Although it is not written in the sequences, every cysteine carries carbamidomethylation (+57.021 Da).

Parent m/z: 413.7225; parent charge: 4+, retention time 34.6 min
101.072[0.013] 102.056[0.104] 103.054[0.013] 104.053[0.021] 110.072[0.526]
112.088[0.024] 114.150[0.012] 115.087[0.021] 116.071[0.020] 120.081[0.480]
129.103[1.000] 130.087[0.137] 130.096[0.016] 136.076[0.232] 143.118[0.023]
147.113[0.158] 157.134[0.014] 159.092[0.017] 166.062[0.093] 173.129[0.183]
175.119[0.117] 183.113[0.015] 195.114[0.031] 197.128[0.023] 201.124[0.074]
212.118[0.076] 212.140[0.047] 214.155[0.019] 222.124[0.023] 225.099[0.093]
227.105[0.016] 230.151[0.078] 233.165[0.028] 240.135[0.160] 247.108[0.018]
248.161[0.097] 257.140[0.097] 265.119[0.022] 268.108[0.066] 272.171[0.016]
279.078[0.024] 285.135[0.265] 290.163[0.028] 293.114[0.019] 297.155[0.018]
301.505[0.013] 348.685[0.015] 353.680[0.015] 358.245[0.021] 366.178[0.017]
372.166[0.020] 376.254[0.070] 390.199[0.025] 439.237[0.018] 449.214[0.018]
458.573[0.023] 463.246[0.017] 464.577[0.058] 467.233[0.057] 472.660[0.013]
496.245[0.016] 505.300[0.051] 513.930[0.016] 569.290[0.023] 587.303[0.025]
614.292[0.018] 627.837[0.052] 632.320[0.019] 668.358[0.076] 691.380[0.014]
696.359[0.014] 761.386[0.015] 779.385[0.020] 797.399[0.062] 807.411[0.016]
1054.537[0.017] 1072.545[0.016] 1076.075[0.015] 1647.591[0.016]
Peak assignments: y1-H2O 129.103, immonium H 110.072, immonium F 120.081, int(FH) 285.135, immonium Y 136.076, int(SL-CO) 173.129, y1 147.113, y1-NH3 130.087, immonium E 102.056, y2 248.161, int(FH-CO) 257.140, int(HS) 225.099, y2-H2O 230.151, y5 668.358, int(SL) 201.124, y3 376.254, y6 797.399, y11^3 464.577, b4-H2O 467.233, y10^2 627.837, y4 505.300, a2 233.165, y6-H2O^2 390.199, int(EY-CO) 265.119, y3-H2O 358.245, int(FHS) 372.166, y6-H2O 779.385, y2-NH3^2 116.071, int(EY) 293.114, y7^2 463.246, y8 1054.537, int(SL-H2O) 183.113, y12-NH3^2 761.386, y11^4 348.685, y11^2 696.359
Candidates, best first: {"LFHSLEKEYEKTK": "confident, 99%"}
Mods: none; Chemical formula: C76H118N18O23; Precursor error: -0.5 ppm; Intensity explained: 77%; From protein: Protein Hook homolog 3 (HOOK3, Q86VS8); Position in protein: 643-655; Measured neutral mass: 1650.861 Da; Residues whose order the peaks leave open: L1-F2, S4-L5

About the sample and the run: Species sampled: Homo sapiens. The sample: material: peripheral blood mononuclear cells; treatment: untreated control; extract: cytoplasmic proteins; method: LC-MS/MS, Q Exactive. Digest: trypsin. Fragmentation: HCD.